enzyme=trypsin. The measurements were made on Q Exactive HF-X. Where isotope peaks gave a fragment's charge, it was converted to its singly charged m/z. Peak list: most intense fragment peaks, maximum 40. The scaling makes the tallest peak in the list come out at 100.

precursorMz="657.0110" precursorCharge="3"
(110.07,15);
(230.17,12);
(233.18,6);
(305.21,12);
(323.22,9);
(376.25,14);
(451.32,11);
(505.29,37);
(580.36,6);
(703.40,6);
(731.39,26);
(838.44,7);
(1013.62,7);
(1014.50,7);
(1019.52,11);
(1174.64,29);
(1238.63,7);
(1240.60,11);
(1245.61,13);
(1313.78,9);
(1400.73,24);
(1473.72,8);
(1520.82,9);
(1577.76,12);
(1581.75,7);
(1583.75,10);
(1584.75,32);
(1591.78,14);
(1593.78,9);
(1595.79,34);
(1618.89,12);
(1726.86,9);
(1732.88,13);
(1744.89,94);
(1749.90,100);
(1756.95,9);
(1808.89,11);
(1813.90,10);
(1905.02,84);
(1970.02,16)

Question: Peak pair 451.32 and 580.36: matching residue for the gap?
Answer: Gap 129.04: glutamate (E), residue mass 129.04.

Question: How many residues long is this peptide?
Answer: 11 amino acid residues.

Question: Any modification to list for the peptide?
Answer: Yes, modified as follows: a TMTpro tag on the N-terminus, oxidation on M6 and a TMTpro tag on K11.

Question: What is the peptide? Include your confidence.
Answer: (+304.21)-AEPEPM(+15.99)REEEK(+304.21) - 99%

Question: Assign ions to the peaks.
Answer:
- 451.32: y1
- 580.36: y2
- 838.44: y4
- 1238.63: y7
- 1593.78: y10
- 376.25: b1
- 505.29: b2
- 731.39: b4
- 1174.64: y7-CH4SO
- 1400.73: y9-CH4SO
- 703.40: a4
- 305.21: tag ion

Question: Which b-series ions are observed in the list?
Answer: b1, b2 and b4.